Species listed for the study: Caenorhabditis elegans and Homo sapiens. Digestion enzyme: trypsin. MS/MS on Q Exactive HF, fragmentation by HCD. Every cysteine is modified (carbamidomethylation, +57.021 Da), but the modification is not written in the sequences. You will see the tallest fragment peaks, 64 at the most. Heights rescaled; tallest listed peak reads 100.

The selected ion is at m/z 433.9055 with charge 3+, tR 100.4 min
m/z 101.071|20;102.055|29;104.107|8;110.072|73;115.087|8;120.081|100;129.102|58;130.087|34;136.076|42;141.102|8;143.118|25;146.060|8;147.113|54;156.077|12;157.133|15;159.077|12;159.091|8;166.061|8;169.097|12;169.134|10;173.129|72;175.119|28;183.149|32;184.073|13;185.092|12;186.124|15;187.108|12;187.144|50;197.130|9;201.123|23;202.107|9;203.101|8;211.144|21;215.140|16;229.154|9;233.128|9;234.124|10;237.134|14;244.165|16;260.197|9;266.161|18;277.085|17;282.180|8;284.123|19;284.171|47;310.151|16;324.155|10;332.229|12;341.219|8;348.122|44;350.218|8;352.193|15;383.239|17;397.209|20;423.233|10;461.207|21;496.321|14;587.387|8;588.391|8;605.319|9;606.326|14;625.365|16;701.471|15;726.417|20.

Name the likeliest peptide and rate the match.
1. M[Oxidation]EALITELVHK 0.99

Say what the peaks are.
- immonium E, 102.055
- immonium H, 110.072
- y1-H2O, 129.102
- y1-NH3, 130.087
- y1, 147.113
- y2-H2O, 266.161
- b2, 277.085
- b3-CH4SO, 284.123
- y2, 284.171
- b3, 348.122
- LVH internal, 350.218
- y3, 383.239
- b4-CH4SO, 397.209
- b4, 461.207
- y4, 496.321
- y5, 625.365
- y6, 726.417